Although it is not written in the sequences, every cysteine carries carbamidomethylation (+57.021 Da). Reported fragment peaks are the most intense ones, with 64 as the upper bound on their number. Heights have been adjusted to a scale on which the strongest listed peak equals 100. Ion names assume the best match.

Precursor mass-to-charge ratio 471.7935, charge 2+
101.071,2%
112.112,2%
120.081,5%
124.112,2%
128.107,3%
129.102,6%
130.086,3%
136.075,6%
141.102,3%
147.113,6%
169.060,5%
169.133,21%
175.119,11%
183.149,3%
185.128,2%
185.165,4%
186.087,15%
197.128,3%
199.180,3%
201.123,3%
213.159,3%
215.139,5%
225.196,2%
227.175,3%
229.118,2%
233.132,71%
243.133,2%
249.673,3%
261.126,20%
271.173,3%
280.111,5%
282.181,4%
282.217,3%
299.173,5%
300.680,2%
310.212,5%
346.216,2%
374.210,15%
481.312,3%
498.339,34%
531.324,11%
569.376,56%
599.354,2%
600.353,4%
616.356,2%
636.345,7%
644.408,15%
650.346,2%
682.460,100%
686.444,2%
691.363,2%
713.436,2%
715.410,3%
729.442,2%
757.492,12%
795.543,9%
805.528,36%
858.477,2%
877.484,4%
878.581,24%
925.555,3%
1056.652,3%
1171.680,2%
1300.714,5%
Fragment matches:
- y1, 175.119
- y4, 498.339
- y4^2, 249.673
- y5, 569.376
- y6, 682.460
- y7, 795.543
- b2, 261.126
- b3, 374.210
- y2-NH3, 271.173
- y4-NH3, 481.312
- b2-CH4SO, 197.128
- b3-CH4SO, 310.212
- a2, 233.132
- a3, 346.216
- int IA, 185.128
- int II-CO, 199.180
- int II, 227.175
- int IAP, 282.181
Leading candidate: M(+15.99)IIAPILR
How sure: high
Not ruled out: none in contention
Elemental formula: C43H79N11O10S
Theoretical neutral mass: 941.5732 Da
Share of listed intensity explained: 57%
Bonds covered: 5 of 7
Measured neutral mass: 941.572 Da

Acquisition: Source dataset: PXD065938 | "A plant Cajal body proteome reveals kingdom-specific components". Organism: Nicotiana benthamiana. Sample conditions: material: leaf nuclear fractions and isolated Cajal bodies; extract: fluorescence-activated sorted nuclei and particles, crosslink reversed; method: label-free, Orbitrap Exploris 480, top20 HCD; pooled peak list. Digestion was done with trypsin. The software merged each recognised isotope cluster into one peak at charge 1.